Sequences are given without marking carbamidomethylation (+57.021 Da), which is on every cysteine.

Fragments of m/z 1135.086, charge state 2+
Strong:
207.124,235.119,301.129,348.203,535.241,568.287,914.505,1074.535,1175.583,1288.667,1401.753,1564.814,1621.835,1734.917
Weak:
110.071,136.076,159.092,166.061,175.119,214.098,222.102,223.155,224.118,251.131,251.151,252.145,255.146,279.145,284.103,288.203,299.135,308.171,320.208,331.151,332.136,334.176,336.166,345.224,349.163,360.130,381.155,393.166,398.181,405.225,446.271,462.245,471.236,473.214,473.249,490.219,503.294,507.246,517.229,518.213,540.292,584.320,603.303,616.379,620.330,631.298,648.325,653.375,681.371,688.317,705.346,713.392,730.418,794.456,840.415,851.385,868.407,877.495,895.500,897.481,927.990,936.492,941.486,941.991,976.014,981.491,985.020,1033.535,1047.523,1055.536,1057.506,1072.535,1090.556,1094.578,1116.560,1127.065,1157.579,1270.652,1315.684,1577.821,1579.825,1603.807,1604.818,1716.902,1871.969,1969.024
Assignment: WNPHLGYILTCPSNLGTGLR [0.99]
Elemental formula: C102H157N29O28S
Bonds covered: 17 of 19
From protein: Creatine kinase B-type (CKB, P12277)
Protein positions: 273-292
Observed mass: 2268.157 Da
Residues whose order the peaks leave open: W1-N2, P12-S13
Interpreted peaks: [(110.071, "imm(H)"), (136.076, "imm(Y)"), (159.092, "imm(W)"), (175.119, "y1"), (207.124, "internal-PH-CO"), (223.155, "internal-HL-CO"), (235.119, "internal-PH"), (251.151, "internal-HL"), (284.103, "b2-NH3"), (288.203, "y2"), (299.135, "internal-PSN"), (301.129, "b2"), (308.171, "internal-HLG"), (334.176, "internal-LGY"), (345.224, "y3"), (348.203, "internal-PHL"), (349.163, "internal-NPH"), (381.155, "b3-NH3"), (398.181, "b3"), (405.225, "internal-PHLG"), (446.271, "y4"), (462.245, "internal-NPHL"), (471.236, "internal-HLGY"), (503.294, "y5"), (507.246, "a4"), (517.229, "b4-H2O"), (518.213, "b4-NH3"), (535.241, "b4"), (568.287, "internal-PHLGY"), (616.379, "y6"), (620.330, "a5"), (631.298, "b5-NH3"), (648.325, "b5"), (681.371, "internal-PHLGYI"), (688.317, "b6-NH3"), (705.346, "b6"), (713.392, "y7-NH3"), (730.418, "y7"), (840.415, "a7"), (851.385, "b7-NH3"), (868.407, "b7"), (897.481, "y9-NH3"), (914.505, "y9"), (936.492, "y17++"), (976.014, "y18-H2O++"), (981.491, "b8"), (985.020, "y18++"), (1033.535, "y19-NH3++"), (1057.506, "y10-NH3"), (1074.535, "y10"), (1094.578, "b9"), (1157.579, "y11-H2O"), (1175.583, "y11"), (1270.652, "y12-H2O"), (1288.667, "y12"), (1401.753, "y13"), (1564.814, "y14"), (1604.818, "y15-NH3"), (1621.835, "y15"), (1716.902, "y16-H2O"), (1734.917, "y16"), (1871.969, "y17"), (1969.024, "y18")]

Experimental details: Taxon: Homo sapiens. Conditions of this sample: clinical group: histologically normal; time: adult; material: frontal cortex; extract: basic reversed-phase peptide fractionation; method: basic reversed-phase fractionation, LTQ Orbitrap Elite; fraction: 10. Ions fragmented via HCD.